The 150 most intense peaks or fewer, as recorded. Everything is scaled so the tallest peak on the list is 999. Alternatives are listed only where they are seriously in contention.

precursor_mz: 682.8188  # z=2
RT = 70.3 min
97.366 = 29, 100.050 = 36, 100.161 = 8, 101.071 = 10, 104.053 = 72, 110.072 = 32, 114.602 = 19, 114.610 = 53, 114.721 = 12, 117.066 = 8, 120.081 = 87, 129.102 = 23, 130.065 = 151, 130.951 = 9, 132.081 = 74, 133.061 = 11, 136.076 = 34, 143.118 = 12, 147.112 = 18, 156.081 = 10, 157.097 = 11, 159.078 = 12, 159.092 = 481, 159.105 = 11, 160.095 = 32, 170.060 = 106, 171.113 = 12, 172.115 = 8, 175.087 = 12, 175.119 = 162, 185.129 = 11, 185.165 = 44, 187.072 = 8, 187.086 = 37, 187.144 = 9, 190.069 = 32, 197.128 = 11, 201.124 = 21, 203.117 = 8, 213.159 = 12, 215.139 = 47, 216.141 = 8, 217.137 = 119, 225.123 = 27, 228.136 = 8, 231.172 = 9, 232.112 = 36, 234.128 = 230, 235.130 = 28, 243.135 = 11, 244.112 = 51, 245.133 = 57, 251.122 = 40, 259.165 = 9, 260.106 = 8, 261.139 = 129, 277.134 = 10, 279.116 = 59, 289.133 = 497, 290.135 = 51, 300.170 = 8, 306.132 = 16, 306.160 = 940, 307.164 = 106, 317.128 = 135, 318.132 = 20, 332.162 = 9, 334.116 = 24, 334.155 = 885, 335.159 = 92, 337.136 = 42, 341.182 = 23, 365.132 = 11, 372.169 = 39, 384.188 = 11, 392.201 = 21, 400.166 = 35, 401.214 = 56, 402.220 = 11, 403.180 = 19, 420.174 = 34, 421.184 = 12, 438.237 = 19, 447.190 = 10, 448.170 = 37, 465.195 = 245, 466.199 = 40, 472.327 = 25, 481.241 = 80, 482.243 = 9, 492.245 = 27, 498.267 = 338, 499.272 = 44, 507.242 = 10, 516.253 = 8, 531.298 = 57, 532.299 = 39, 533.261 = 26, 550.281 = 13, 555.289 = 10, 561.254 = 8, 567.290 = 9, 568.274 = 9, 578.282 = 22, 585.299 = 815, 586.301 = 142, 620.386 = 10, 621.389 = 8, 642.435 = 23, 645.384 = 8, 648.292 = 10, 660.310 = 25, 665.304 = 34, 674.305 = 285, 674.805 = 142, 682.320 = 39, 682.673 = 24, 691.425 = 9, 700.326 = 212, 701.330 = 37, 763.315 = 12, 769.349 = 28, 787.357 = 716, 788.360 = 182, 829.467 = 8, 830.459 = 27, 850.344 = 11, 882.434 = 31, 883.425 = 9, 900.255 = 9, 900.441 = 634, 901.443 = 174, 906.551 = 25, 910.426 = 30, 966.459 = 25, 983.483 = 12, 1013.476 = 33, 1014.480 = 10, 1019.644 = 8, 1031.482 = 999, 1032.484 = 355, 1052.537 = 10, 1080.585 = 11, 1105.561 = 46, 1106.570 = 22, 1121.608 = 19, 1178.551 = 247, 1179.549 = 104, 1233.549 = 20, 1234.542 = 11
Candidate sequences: {"WFMLSDSPPER": "99%"}
Chemical formula: C62H89N15O18S; Calculated mass: 1363.6231 Da; Error: -0.0 ppm; Share of listed intensity explained: 74%; Cleavages seen: 9 of 10; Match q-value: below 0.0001; Taxon: Paracoccus denitrificans; Measured neutral mass: 1363.623 Da
Peak identities: y1 at 175.119, y3 at 401.214, y4 at 498.267, y5 at 585.299, y6 at 700.326, y7 at 787.357, y8 at 900.441, y9 at 1031.482, y10 at 1178.551, b2 at 334.155, b3 at 465.195, b4 at 578.282, y3-17 at 384.188, y4-17 at 481.241, y5-18 at 567.290, y5-17 at 568.274, y7-18 at 769.349, y8-18 at 882.434, y9-18 at 1013.476, y9-18^2 at 507.242, b3-18 at 447.190, a2 at 306.160, a4 at 550.281, precursor-17^2 at 674.305, internal-LS at 201.124, internal-ML-28 at 217.137, internal-ML at 245.133, internal-FM-28 at 251.122, internal-FM at 279.116, internal-MLS at 332.162, internal-FML at 392.201, internal-LSDS at 403.180, immonium M at 104.053, immonium F at 120.081, immonium W at 159.092, immonium W M+1 at 160.095, a2 M+1 at 307.164, b2 M+1 at 335.159, y3 M+1 at 402.220, b3 M+1 at 466.199, y4-17 M+1 at 482.243, y4 M+1 at 499.272, y5 M+1 at 586.301, precursor-17^2 M+1 at 674.805, y6 M+1 at 701.330, y7 M+1 at 788.360, y8 M+1 at 901.443, y9-18 M+1 at 1014.480, y9 M+1 at 1032.484, y10 M+1 at 1179.549

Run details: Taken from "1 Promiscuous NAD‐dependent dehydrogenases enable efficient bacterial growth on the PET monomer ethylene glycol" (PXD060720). The analysed material came from Paracoccus denitrificans SD1. Experimental condition: material: cells. The proteins underwent trypsin digestion. Acquisition: HCD on Orbitrap Exploris 480.